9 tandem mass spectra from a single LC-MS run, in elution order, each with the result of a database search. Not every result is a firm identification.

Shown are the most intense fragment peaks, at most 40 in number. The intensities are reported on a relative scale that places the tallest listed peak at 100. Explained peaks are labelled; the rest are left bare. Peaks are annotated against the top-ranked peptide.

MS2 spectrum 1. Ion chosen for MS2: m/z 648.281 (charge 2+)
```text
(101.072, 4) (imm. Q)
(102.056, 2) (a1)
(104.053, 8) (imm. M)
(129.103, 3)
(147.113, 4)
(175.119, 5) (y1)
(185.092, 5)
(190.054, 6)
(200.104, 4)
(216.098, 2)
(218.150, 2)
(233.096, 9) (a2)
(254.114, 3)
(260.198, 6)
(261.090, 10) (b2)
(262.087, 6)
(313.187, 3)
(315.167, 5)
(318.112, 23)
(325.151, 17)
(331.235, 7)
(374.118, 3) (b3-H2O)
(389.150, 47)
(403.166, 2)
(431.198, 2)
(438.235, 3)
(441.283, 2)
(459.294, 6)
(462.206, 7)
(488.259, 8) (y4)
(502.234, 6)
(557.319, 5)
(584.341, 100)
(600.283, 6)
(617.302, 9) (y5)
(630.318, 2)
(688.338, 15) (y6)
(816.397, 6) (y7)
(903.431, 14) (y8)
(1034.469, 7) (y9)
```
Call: EMMSQAEGQQR with an M+1 precursor
Certainty: 99%
Alternative assignments: none
Modifications: none; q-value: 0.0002; Organism: Gallus gallus

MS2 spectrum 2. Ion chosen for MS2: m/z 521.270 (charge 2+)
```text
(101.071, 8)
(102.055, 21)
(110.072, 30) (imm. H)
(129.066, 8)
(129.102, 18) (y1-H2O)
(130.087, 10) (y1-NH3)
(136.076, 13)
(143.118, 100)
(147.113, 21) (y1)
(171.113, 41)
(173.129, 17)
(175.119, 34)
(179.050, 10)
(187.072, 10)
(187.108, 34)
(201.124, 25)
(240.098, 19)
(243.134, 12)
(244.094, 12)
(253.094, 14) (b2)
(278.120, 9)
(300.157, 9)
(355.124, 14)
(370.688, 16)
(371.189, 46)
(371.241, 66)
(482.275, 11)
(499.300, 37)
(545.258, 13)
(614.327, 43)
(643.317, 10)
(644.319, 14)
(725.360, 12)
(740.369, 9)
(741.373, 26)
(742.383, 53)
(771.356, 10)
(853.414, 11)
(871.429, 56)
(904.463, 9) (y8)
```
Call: HDVVDDTLK
Certainty: 50%
Alternative assignments: AVETAAAHGSK (15%); other (35%)
The fragments do not clearly separate these candidates.

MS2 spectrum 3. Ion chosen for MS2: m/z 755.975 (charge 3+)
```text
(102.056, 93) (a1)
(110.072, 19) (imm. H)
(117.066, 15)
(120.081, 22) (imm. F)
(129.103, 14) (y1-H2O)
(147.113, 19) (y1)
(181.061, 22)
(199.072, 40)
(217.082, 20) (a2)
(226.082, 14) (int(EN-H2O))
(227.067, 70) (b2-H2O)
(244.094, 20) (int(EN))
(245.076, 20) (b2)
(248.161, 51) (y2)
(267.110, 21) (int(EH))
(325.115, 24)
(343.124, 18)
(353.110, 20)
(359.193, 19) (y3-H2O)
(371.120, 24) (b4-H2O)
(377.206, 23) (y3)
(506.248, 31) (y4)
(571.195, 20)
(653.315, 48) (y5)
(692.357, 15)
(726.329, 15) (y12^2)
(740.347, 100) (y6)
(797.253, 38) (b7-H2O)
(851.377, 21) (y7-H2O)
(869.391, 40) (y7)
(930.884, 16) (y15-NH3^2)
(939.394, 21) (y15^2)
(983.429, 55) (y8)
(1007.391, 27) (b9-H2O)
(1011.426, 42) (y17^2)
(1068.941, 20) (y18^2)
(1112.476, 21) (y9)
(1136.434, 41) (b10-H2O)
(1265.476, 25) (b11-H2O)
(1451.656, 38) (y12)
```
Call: EN(+0.98)GSC(+57.02)EHPLEENESFEETK
Certainty: 95%
Alternative assignments: none
Modifications: deamidation on N2 and carbamidomethylation on C5; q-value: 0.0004; Organism: Gallus gallus

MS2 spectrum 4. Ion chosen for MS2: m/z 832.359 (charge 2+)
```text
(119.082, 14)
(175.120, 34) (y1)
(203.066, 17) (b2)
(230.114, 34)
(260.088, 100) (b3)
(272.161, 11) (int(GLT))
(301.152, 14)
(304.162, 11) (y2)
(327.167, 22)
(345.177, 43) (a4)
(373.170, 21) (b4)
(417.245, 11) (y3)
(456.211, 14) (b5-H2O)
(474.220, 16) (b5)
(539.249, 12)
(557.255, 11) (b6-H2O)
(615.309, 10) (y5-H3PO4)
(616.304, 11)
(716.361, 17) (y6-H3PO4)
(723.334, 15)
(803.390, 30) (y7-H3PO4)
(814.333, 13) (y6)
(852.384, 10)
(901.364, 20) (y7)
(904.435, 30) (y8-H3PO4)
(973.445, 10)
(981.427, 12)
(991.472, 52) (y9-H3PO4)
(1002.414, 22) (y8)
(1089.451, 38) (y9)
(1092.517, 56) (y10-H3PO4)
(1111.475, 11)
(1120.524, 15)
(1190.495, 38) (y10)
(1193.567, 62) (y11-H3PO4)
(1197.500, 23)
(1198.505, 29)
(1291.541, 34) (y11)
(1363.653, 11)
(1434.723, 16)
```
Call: SDGLTTSTSTES(+79.97)LER
Certainty: 95%
Alternative assignments: none
Modifications: phosphorylation on S12; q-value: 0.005; Organism: Gallus gallus

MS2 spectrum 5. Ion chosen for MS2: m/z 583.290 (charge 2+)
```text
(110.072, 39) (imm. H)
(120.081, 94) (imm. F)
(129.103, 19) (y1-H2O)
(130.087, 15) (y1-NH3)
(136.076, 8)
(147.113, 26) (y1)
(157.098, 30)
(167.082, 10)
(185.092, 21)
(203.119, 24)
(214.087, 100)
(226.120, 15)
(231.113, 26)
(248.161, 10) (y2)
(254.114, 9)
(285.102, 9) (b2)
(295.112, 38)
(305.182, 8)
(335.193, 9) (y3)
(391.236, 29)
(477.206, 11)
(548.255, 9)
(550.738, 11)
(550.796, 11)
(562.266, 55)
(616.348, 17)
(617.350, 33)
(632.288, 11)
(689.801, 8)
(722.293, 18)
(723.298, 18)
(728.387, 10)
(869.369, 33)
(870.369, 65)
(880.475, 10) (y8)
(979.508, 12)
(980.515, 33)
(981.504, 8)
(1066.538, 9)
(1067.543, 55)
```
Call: HM(+15.99)LADVFSTK with an M+1 precursor
Certainty: 70%
Alternative assignments: other (30%)

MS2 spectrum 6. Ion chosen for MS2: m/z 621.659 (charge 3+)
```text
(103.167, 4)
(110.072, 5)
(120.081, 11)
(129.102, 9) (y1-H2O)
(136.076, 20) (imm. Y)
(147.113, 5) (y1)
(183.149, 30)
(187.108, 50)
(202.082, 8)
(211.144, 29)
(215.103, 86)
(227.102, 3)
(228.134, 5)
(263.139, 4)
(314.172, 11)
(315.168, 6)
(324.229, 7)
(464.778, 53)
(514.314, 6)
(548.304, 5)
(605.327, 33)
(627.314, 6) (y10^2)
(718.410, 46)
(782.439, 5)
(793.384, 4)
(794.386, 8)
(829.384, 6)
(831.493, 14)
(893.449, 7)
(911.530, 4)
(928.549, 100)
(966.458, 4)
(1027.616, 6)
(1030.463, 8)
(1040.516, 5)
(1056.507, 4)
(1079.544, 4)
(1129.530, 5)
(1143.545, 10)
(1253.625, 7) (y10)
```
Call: AALPEKPPAIDWTYYK
Certainty: 25%
Alternative assignments: other (75%)

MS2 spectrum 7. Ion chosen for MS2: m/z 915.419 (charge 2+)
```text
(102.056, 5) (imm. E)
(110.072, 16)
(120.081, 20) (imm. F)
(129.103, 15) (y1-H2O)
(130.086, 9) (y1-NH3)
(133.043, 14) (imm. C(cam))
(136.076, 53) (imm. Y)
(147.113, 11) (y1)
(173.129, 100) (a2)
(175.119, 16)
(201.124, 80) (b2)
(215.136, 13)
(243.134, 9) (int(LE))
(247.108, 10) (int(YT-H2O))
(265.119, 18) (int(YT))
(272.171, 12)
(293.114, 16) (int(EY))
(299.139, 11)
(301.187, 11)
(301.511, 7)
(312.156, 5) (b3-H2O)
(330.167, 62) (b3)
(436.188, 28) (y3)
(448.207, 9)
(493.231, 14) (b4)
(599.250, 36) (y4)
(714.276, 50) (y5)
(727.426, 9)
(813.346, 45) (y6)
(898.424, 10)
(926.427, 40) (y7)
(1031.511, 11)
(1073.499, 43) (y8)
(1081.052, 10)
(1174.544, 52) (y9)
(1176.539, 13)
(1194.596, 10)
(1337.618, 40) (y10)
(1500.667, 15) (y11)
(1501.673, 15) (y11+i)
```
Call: SLEYYTFLVDYC(+57.02)EK
Certainty: 99%
Alternative assignments: none
Modifications: carbamidomethylation on C12; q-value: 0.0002

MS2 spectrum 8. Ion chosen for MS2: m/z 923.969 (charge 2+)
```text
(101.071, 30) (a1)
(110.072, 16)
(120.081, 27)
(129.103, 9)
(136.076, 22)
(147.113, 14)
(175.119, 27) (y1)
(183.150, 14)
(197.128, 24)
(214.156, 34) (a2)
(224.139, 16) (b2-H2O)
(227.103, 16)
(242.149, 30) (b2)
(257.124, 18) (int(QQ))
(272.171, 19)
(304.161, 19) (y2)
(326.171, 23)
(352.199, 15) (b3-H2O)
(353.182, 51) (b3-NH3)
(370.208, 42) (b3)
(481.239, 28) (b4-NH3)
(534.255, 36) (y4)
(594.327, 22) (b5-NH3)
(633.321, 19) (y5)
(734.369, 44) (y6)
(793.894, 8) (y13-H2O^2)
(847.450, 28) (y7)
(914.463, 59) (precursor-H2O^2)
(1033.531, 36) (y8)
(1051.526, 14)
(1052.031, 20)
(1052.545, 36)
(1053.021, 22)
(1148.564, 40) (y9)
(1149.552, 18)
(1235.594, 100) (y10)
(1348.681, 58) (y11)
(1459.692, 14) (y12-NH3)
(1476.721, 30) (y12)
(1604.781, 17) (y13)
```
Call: QLQQLSDWLTVTEER with an M+1 precursor
Certainty: 99%
Alternative assignments: none
Modifications: none; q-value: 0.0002; Organism: Gallus gallus

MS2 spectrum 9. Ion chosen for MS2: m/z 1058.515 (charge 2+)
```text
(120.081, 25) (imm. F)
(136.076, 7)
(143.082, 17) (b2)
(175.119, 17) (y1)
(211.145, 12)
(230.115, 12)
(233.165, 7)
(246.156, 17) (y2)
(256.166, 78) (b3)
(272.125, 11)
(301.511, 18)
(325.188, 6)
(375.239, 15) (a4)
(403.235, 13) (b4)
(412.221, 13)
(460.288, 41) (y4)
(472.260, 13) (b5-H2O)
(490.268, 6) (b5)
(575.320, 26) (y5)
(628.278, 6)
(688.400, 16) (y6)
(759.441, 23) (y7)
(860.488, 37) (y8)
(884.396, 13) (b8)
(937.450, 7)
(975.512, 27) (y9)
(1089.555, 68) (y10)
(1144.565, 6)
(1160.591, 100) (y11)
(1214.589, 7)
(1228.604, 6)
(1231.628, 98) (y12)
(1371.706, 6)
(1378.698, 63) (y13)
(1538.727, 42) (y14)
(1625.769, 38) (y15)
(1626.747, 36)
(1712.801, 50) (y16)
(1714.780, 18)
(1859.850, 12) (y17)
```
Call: AALFSSC(+57.02)FAANDTALDTLAR with an M+1 precursor
Certainty: 99%
Alternative assignments: none
Modifications: carbamidomethylation on C7; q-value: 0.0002; Organism: Gallus gallus

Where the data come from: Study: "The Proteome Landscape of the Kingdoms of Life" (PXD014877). Recorded for this sample: organism: Gallus gallus; fraction: high-pH fraction 7. Digestion was done with trypsin. Note that the data were acquired on Q Exactive with HCD fragmentation.